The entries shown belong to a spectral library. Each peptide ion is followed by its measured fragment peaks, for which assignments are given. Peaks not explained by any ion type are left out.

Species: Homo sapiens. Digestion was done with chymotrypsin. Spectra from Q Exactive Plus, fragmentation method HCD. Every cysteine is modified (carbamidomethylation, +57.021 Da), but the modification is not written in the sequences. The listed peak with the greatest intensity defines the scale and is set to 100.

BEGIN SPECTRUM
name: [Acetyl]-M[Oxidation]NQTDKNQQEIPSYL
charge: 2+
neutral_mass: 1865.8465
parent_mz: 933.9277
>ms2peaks
#1 136.075/29 = Y immonium
#2 190.053/13 = b1
#3 295.165/38 = y2
#4 330.144/19 = int. PSY-H2O
#5 348.155/22 = int. PSY
#6 382.198/5 = y3
#7 461.239/7 = y4-H2O
#8 479.249/100 = y4
#9 509.716/5 = b8²⁺
#10 573.739/6 = b9²⁺
#11 592.329/6 = y5
#12 638.266/11 = b10²⁺
#13 1018.413/8 = b8
#14 1146.468/6 = b9
#15 1275.527/8 = b10
#16 1371.586/9 = b11-NH3
#17 1388.611/14 = b11
END SPECTRUM
Confidence: confident

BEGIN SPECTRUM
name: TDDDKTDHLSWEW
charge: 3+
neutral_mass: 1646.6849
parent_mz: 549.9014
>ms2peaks
#1 102.055/17 = E immonium
#2 110.071/22 = H immonium
#3 159.091/100 = W immonium
#4 189.088/14 = a2
#5 205.097/79 = y1
#6 217.081/23 = b2
#7 316.127/23 = y2-H2O
#8 464.684/17 = b8²⁺
#9 555.738/20 = b10-H2O²⁺
#10 564.741/21 = b10²⁺
#11 657.786/12 = b11²⁺
#12 713.297/11 = b12-H2O²⁺
#13 928.358/15 = b8
#14 1041.441/11 = b9
END SPECTRUM
Confidence: confident

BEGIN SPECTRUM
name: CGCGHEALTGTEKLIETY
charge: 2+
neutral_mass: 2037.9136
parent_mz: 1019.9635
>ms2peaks
#1 133.043/10 = a1
#2 182.081/19 = y1
#3 199.180/13 = int. LI-CO
#4 227.175/17 = int. LI
#5 243.133/15 = int. IE
#6 283.128/27 = y2
#7 344.181/8 = int. IET
#8 356.218/14 = int. LIE
#9 378.089/12 = b3
#10 394.161/10 = y3-H2O
#11 484.313/9 = int. EKLI
#12 544.174/15 = a5
#13 572.169/30 = b5
#14 701.301/9 = b13²⁺
#15 701.801/12 = b13²⁺ isotope
#16 748.833/45 = b14-H2O²⁺
#17 749.333/51 = b14-NH3²⁺
#18 757.838/100 = b14²⁺
#19 766.435/13 = y6
#20 772.247/39 = b7
#21 805.871/11 = b15-NH3²⁺
#22 814.374/43 = b15²⁺
#23 857.342/10 = a8
#24 869.904/8 = b16-H2O²⁺
#25 870.396/10 = b16-NH3²⁺
#26 878.902/29 = b16²⁺
#27 885.331/56 = b8
#28 920.416/12 = b17-H2O²⁺
#29 929.423/16 = b17²⁺
#30 968.367/15 = b9-H2O
#31 986.379/32 = b9
#32 1010.960/19 = parent-H2O²⁺
#33 1011.457/35 = parent-NH3²⁺
#34 1043.404/11 = b10
#35 1053.546/8 = y9
#36 1144.451/14 = b11
#37 1154.595/11 = y10
#38 1255.472/11 = b12-H2O
#39 1256.468/11 = b12-H2O isotope
#40 1273.492/44 = b12
#41 1338.711/9 = y12
#42 1401.594/12 = b13
END SPECTRUM
Confidence: confident

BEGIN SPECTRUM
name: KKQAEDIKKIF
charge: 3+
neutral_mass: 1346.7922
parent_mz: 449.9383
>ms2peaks
#1 102.055/8 = E immonium
#2 120.081/54 = F immonium
#3 129.102/100 = b2²⁺
#4 166.086/41 = y1
#5 240.171/4 = b2-NH3
#6 242.186/6 = int. IK
#7 257.197/10 = b2
#8 279.170/5 = y2
#9 324.725/53 = y5²⁺
#10 342.172/7 = b6-NH3²⁺
#11 350.685/5 = b6²⁺
#12 370.282/10 = int. IKK
#13 407.270/9 = y3
#14 444.263/25 = parent-NH3³⁺
#15 456.295/5 = b4
#16 471.276/6 = b8²⁺
#17 483.364/4 = int. IKKI
#18 526.806/4 = b9-NH3²⁺
#19 535.366/18 = y4
#20 537.304/5 = y9-H2O²⁺
#21 537.797/8 = y9-NH3²⁺
#22 546.308/4 = y9²⁺
#23 583.357/4 = b10-NH3²⁺
#24 585.336/4 = b5
#25 591.861/7 = b10²⁺
#26 610.357/15 = y10²⁺
#27 648.442/4 = y5
#28 683.337/10 = b6-NH3
#29 700.361/22 = b6
#30 796.424/4 = b7-NH3
#31 813.441/9 = b7
#32 941.541/5 = b8
END SPECTRUM
Confidence: confident